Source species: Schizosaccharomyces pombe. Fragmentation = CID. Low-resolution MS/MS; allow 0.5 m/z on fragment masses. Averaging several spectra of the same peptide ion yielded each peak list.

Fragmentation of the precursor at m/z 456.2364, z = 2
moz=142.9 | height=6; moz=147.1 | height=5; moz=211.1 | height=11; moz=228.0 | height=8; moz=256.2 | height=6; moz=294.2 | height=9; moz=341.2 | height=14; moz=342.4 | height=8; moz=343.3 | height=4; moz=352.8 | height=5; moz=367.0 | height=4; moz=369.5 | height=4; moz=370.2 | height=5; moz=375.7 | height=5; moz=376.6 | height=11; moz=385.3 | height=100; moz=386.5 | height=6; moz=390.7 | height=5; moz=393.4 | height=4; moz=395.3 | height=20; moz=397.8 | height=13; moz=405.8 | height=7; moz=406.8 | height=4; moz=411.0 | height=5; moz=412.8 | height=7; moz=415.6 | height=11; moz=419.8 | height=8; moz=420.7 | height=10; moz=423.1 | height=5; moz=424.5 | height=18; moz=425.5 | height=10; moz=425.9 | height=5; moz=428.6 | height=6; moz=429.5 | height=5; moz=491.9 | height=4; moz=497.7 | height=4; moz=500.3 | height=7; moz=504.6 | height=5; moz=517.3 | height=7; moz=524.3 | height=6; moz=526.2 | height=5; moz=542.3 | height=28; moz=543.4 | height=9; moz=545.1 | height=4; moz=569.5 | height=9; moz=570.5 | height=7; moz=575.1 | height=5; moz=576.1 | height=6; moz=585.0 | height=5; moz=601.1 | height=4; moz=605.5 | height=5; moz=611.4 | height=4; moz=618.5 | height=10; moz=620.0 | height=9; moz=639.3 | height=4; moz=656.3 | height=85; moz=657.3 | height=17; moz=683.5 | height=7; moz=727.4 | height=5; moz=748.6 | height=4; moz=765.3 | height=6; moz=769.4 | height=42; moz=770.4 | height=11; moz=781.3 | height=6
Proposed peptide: AAINFTM(+15.99)K (prob. 70%); else AALNFTM(+15.99)K (prob. 25%)
Leucine and isoleucine cannot be told apart here.
Annotated peaks, assuming the first: [(147.1, "y1"), (256.2, "b3"), (294.2, "y2"), (370.2, "b4"), (385.3, "y6^2"), (395.3, "y3"), (420.7, "y7^2"), (500.3, "b5-NH3"), (517.3, "b5"), (524.3, "y4-H2O"), (542.3, "y4"), (543.4, "y4 M+1"), (618.5, "b6"), (639.3, "y5-NH3"), (656.3, "y5"), (657.3, "y5 M+1"), (765.3, "b7"), (769.4, "y6"), (770.4, "y6 M+1")]